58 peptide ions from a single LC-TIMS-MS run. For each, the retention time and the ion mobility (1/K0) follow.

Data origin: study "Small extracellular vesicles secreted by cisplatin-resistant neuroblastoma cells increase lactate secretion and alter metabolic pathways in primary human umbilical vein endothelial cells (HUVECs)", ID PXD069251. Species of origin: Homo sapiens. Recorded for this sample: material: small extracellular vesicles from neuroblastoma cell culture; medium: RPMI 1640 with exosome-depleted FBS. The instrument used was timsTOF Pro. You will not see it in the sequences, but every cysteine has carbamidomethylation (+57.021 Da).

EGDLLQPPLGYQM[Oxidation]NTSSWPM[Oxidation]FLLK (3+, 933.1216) RT 55.4 min; 1/K0 = 1.029
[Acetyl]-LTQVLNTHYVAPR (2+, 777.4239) RT 31.5 min; 1/K0 = 1.066
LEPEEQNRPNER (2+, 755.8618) RT 9.5 min; 1/K0 = 0.988
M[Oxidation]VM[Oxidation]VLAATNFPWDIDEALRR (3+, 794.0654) RT 50.5 min; 1/K0 = 0.993
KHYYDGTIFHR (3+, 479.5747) RT 14.1 min; 1/K0 = 0.776
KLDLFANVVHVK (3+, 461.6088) RT 31.8 min; 1/K0 = 0.798
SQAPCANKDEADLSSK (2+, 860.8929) RT 10.6 min; 1/K0 = 1.060
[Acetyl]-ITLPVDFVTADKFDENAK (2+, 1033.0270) RT 49.3 min; 1/K0 = 1.282
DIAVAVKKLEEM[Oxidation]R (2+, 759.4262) RT 31.3 min; 1/K0 = 1.069
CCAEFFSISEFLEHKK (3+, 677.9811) RT 41.9 min; 1/K0 = 0.975
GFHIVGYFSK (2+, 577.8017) RT 30.2 min; 1/K0 = 0.891
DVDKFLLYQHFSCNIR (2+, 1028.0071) RT 36.4 min; 1/K0 = 1.235
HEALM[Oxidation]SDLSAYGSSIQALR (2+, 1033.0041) RT 34.7 min; 1/K0 = 1.185
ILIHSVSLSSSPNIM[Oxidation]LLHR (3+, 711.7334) RT 35.6 min; 1/K0 = 0.994
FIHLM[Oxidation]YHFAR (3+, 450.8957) RT 25.2 min; 1/K0 = 0.783
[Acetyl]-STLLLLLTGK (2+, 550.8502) RT 57.4 min; 1/K0 = 0.877
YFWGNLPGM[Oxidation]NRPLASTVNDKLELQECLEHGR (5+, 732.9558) RT 39.6 min; 1/K0 = 0.973
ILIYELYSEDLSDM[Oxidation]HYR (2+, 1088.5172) RT 43.3 min; 1/K0 = 1.238
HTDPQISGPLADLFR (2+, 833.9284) RT 43.8 min; 1/K0 = 1.079
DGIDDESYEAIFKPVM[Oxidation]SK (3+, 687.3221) RT 38.3 min; 1/K0 = 0.957
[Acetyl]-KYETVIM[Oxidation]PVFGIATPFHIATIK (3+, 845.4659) RT 51.1 min; 1/K0 = 1.093
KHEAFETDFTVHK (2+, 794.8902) RT 15.3 min; 1/K0 = 1.040
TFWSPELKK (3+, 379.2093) RT 24.1 min; 1/K0 = 0.702
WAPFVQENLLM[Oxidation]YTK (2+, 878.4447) RT 46.7 min; 1/K0 = 1.139
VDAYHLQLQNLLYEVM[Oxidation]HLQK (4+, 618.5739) RT 50.9 min; 1/K0 = 0.899
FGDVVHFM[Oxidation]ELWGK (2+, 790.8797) RT 40.9 min; 1/K0 = 1.060
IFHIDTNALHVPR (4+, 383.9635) RT 31.7 min; 1/K0 = 0.759
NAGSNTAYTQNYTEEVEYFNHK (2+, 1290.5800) RT 24.9 min; 1/K0 = 1.245
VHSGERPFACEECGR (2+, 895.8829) RT 10.3 min; 1/K0 = 1.080
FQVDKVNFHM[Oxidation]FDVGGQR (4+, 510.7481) RT 31.3 min; 1/K0 = 0.829
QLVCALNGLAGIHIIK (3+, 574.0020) RT 43.0 min; 1/K0 = 0.899
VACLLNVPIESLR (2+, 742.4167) RT 44.8 min; 1/K0 = 1.012
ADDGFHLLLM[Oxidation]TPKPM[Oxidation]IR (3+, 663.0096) RT 35.6 min; 1/K0 = 0.976
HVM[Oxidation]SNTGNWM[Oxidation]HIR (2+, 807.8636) RT 11.9 min; 1/K0 = 1.061
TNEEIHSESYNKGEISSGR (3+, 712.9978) RT 11.7 min; 1/K0 = 0.901
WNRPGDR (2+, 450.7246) RT 9.3 min; 1/K0 = 0.780
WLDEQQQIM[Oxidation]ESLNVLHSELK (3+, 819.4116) RT 48.4 min; 1/K0 = 1.053
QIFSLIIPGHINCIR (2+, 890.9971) RT 43.8 min; 1/K0 = 1.155
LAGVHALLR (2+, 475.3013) RT 20.8 min; 1/K0 = 0.860
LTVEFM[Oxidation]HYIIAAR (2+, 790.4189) RT 36.0 min; 1/K0 = 1.094
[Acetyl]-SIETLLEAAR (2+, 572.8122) RT 53.9 min; 1/K0 = 0.919
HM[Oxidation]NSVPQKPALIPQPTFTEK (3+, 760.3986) RT 26.0 min; 1/K0 = 0.915
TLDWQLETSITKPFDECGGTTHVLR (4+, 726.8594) RT 41.4 min; 1/K0 = 0.978
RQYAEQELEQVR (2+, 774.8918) RT 17.6 min; 1/K0 = 1.016
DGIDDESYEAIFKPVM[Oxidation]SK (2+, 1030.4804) RT 38.4 min; 1/K0 = 1.213
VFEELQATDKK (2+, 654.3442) RT 17.3 min; 1/K0 = 0.969
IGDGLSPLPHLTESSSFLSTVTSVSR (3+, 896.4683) RT 48.7 min; 1/K0 = 1.010
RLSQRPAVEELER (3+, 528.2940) RT 14.4 min; 1/K0 = 0.812
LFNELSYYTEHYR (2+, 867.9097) RT 35.7 min; 1/K0 = 1.137
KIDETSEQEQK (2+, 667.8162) RT 8.9 min; 1/K0 = 0.941
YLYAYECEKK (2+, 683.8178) RT 15.3 min; 1/K0 = 0.990
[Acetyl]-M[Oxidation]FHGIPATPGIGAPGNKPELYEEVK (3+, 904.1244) RT 37.5 min; 1/K0 = 1.017
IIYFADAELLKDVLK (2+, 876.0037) RT 52.8 min; 1/K0 = 1.209
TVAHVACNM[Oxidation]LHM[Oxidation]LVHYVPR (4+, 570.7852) RT 27.8 min; 1/K0 = 0.864
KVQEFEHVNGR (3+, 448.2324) RT 9.8 min; 1/K0 = 0.760
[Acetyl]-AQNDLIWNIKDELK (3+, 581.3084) RT 41.6 min; 1/K0 = 0.876
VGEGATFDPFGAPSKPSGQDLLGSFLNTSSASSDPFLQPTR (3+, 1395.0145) RT 56.1 min; 1/K0 = 1.166
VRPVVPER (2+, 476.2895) RT 10.9 min; 1/K0 = 0.807